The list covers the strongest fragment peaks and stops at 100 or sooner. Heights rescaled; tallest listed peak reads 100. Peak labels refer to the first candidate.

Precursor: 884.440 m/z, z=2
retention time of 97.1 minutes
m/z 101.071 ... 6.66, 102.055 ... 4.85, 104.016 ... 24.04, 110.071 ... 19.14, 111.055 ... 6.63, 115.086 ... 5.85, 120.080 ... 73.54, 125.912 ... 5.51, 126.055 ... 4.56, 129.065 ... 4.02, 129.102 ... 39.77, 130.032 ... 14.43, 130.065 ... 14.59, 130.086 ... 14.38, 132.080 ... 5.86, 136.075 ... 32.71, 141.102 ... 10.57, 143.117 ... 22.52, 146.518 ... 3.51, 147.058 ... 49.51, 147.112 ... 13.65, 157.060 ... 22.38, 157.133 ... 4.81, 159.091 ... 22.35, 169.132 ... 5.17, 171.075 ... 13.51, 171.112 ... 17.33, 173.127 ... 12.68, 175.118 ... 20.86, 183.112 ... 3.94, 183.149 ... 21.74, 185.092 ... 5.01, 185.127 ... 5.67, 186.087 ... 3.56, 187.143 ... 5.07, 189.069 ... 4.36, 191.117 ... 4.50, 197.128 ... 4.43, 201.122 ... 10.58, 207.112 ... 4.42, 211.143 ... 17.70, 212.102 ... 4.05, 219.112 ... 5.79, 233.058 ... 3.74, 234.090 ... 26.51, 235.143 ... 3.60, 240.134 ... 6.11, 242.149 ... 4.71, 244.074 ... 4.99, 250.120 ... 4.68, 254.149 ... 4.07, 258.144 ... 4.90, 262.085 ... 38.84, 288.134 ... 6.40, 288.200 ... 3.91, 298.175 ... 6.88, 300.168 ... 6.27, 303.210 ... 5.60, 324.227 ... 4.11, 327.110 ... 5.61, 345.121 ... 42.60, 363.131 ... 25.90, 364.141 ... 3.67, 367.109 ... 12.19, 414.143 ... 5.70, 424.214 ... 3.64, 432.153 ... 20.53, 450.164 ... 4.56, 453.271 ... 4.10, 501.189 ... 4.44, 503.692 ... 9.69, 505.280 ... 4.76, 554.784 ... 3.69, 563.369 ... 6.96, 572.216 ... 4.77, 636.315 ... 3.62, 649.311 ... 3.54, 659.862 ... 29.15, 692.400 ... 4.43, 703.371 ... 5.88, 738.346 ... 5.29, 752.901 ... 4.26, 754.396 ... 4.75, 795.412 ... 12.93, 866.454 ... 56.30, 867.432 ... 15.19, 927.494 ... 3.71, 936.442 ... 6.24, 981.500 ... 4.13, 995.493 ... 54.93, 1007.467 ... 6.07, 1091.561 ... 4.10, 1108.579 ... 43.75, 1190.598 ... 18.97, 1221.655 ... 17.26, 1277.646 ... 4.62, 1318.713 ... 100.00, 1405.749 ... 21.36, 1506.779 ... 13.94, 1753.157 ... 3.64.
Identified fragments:
1318.713 → y11
120.080 → imm F
866.454 → y7
995.493 → y8
147.058 → a1
1108.579 → y9
345.121 → b3-H2O
129.102 → y1-H2O
262.085 → b2
659.862 → y11 2+
234.090 → a2
363.131 → b3
183.149 → internal PL-CO
1405.749 → y12
432.153 → b4-H2O
211.143 → internal PL
1221.655 → y10
130.086 → y1-NH3
1506.779 → y13
147.112 → y1
795.412 → y6
563.369 → y4
298.175 → internal SPL
703.371 → y12 2+
303.210 → y2
185.092 → internal SP
244.074 → b2-H2O
102.055 → imm E
450.164 → b4
692.400 → y5
324.227 → internal PLL
453.271 → internal PLLE
1091.561 → y9-NH3
233.058 → internal CE
554.784 → y9 2+
Possible peptides:
1. C[+71.0371]STSPLLEACEFLRK - 0.70
2. something else - 0.30

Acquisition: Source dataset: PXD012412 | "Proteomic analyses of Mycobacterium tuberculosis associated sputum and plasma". Species listed for the study: Mycobacterium tuberculosis and Homo sapiens. Conditions of this sample: extract: FASP tryptic digest. Cleaved with trypsin. Acquisition details: instrument Q Exactive, fragmentation HCD.